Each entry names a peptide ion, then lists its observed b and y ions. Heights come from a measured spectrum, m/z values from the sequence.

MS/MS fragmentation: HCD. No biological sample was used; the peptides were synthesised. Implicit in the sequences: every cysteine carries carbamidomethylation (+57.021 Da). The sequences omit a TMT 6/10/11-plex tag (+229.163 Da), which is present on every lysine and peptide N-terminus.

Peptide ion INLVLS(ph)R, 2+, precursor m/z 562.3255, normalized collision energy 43
175.12 30% = y1
343.25 43% = b1
457.30 100% = b2
570.38 95% = b3
669.45 35% = b4
782.53 4% = b5

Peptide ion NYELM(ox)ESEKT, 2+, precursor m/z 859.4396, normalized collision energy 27
344.21 33% = b1
477.32 37% = y2
507.28 26% = b2
606.37 12% = y3
636.32 56% = b3
693.40 37% = y4
749.40 39% = b4
799.91 100% = b9^2+
822.44 26% = y5
896.44 13% = b5
969.48 14% = y6
1025.48 19% = b6
1082.56 25% = y7
1112.51 6% = b7
1211.60 13% = y8
1241.56 19% = b8
1374.67 16% = y9

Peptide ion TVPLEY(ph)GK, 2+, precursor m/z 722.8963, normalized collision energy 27
331.22 23% = b1
376.28 2% = y1
430.29 100% = b2
433.30 4% = y2
508.26 8% = y6^2+
557.79 2% = y7^2+
640.42 5% = b4
676.33 7% = y3
769.47 5% = b5
805.37 4% = y4
1015.51 70% = y6
1114.57 6% = y7

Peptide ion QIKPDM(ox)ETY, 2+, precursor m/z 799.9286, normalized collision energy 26
283.13 2% = y2
358.23 12% = b1
471.31 9% = b2
520.83 100% = b5^2+
559.21 2% = y4
594.35 6% = b6^2+
658.87 22% = b7^2+
709.39 29% = b8^2+
771.29 13% = y6
828.57 26% = b3
1040.65 6% = b5
1128.54 8% = y7
1241.63 6% = y8

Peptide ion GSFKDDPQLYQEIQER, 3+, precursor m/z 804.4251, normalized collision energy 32
175.12 5% = y1
497.29 12% = b5^2+
545.30 3% = y4
554.81 100% = b6^2+
667.36 6% = b8^2+
674.35 1% = y5
723.90 4% = b9^2+
802.41 2% = y6
805.43 12% = b10^2+
869.46 2% = b11^2+
933.99 3% = b12^2+
965.47 3% = y7
1078.55 2% = y8
1108.60 1% = b6
1119.08 1% = b15^2+
1303.66 23% = y10
1418.69 1% = y11

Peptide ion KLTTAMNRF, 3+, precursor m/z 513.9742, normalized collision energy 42
166.09 35% = y1
294.22 47% = b1^2+
322.19 7% = y2
350.76 21% = b2^2+
401.28 38% = b3^2+
436.23 6% = y3
451.81 72% = b4^2+
487.33 100% = b5^2+
552.85 17% = b6^2+
567.27 7% = y4
587.43 9% = b1
609.87 26% = b7^2+
638.31 13% = y5
739.36 15% = y6
840.40 15% = y7
953.49 14% = y8
973.64 3% = b5

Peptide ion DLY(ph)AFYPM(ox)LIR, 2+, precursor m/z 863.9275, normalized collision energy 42
175.12 70% = y1
288.20 14% = y2
345.20 100% = b1
401.29 17% = y3
458.28 32% = b2
645.38 3% = y5
701.31 36% = b3
772.35 47% = b4
919.42 47% = b5
1082.48 22% = b6

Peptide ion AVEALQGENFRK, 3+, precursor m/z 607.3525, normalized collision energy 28
301.21 33% = b1
340.23 14% = y3^2+
376.28 53% = y1
397.25 100% = y4^2+
400.28 33% = b2
490.28 17% = y6^2+
529.32 56% = b3
554.31 11% = y7^2+
600.36 67% = b4
610.85 17% = y8^2+
646.37 69% = y9^2+
710.89 53% = y10^2+
713.44 31% = b5
722.89 31% = b11^2+
760.43 86% = y11^2+
841.50 17% = b6
1027.56 14% = b8

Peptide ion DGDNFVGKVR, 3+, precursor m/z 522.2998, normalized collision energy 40
175.12 79% = y1
274.19 5% = y2
316.23 1% = y3^2+
344.74 9% = y4^2+
345.20 22% = b1
394.27 8% = y5^2+
402.22 9% = b2
467.81 8% = y6^2+
517.25 90% = b3
524.83 62% = y7^2+
582.34 3% = y8^2+
610.85 40% = y9^2+
631.29 100% = b4
646.36 21% = b8^2+
688.47 26% = y4
695.89 25% = b9^2+
778.36 43% = b5
787.54 14% = y5
877.43 10% = b6
934.45 7% = b7
934.60 3% = y6
1048.65 2% = y7
1220.69 2% = y9

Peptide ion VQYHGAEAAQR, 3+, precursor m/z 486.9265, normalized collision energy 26
175.12 15% = y1
379.21 54% = b4^2+
407.72 38% = b5^2+
420.21 23% = y8^2+
443.24 23% = b6^2+
445.25 15% = y4
457.30 15% = b2
507.76 23% = b7^2+
543.28 15% = b8^2+
574.29 23% = y5
578.80 8% = b9^2+
620.36 54% = b3
645.33 23% = y6
702.35 100% = y7

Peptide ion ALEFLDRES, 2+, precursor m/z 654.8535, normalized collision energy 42
106.05 5% = y1
235.09 3% = y2
301.21 54% = b1
391.19 85% = y3
414.29 38% = b2
506.22 8% = y4
537.81 17% = b7^2+
543.33 100% = b3
602.33 3% = b8^2+
619.30 6% = y5
690.40 65% = b4
766.37 21% = y6
803.49 13% = b5
895.42 7% = y7
918.51 26% = b6
1008.50 10% = y8

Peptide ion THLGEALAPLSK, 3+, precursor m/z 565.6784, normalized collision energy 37
234.64 2% = b2^2+
291.18 5% = b3^2+
319.69 14% = b4^2+
331.22 2% = b1
337.23 15% = y4^2+
372.74 1% = y5^2+
376.28 10% = y1
384.22 67% = b5^2+
419.73 100% = b6^2+
463.31 43% = y2
468.28 19% = b2
476.28 8% = b7^2+
511.80 2% = b8^2+
576.39 18% = y3
581.36 9% = b3
638.38 3% = b4
673.44 52% = y4
744.48 8% = y5
767.42 8% = b5
838.46 13% = b6
857.57 1% = y6
951.55 6% = b7
1022.58 4% = b8

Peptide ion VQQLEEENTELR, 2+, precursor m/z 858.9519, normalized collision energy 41
175.12 100% = y1
288.20 90% = y2
329.24 80% = b1
417.25 10% = y3
457.30 67% = b2
518.29 13% = y4
585.36 85% = b3
632.34 36% = y5
698.44 44% = b4
761.38 28% = y6
827.48 46% = b5
890.42 27% = y7
956.53 31% = b6
1019.46 14% = y8
1085.57 19% = b7
1132.55 17% = y9
1199.61 11% = b8
1260.61 9% = y10
1300.66 2% = b9
1388.67 15% = y11
1429.70 2% = b10

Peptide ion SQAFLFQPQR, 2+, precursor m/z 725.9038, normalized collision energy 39
175.12 90% = y1
317.20 43% = b1
400.23 50% = y3
445.26 47% = b2
516.30 67% = b3
528.29 10% = y4
663.37 97% = b4
675.36 20% = y5
776.45 100% = b5
788.44 17% = y6
923.52 53% = b6
935.51 27% = y7
1006.55 30% = y8
1051.58 37% = b7
1134.61 20% = y9